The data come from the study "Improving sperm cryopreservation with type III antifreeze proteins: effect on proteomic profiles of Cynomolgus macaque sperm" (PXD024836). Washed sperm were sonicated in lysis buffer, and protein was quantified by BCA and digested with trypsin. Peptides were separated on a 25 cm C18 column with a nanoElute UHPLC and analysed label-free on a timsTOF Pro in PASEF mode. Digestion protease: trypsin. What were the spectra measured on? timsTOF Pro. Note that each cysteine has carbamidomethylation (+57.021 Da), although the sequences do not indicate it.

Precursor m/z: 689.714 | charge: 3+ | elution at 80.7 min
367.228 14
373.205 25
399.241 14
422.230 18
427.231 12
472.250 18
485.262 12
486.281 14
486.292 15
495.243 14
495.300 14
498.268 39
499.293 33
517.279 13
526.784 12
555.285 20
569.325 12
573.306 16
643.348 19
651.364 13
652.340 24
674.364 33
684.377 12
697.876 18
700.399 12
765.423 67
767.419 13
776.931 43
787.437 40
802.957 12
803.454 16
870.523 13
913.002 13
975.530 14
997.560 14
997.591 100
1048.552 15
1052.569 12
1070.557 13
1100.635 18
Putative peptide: VMT[-18.0106]IAPGLFGTPLLTSLPEK - doubtful, 35%
Explained peaks:
367.228 14 unassigned
373.205 25 y3+
399.241 14 unassigned
422.230 18 unassigned
427.231 12 b4+
472.250 18 int(PGLFG)
485.262 12 unassigned
486.281 14 y4+
486.292 15 unassigned
495.243 14 unassigned
495.300 14 unassigned
498.268 39 b5+
499.293 33 y9++
517.279 13 unassigned
526.784 12 unassigned
555.285 20 unassigned
569.325 12 y11-H2O++
573.306 16 unassigned
643.348 19 y12-NH3++
651.364 13 unassigned
652.340 24 b7+
674.364 33 y6+
684.377 12 unassigned
697.876 18 unassigned
700.399 12 unassigned
765.423 67 b8+
767.419 13 unassigned
776.931 43 y15-NH3++
787.437 40 unassigned
802.957 12 unassigned
803.454 16 unassigned
870.523 13 unassigned
913.002 13 unassigned
975.530 14 y19-H2O++
997.560 14 unassigned
997.591 100 unassigned
1048.552 15 unassigned
1052.569 12 unassigned
1070.557 13 b11+
1100.635 18 unassigned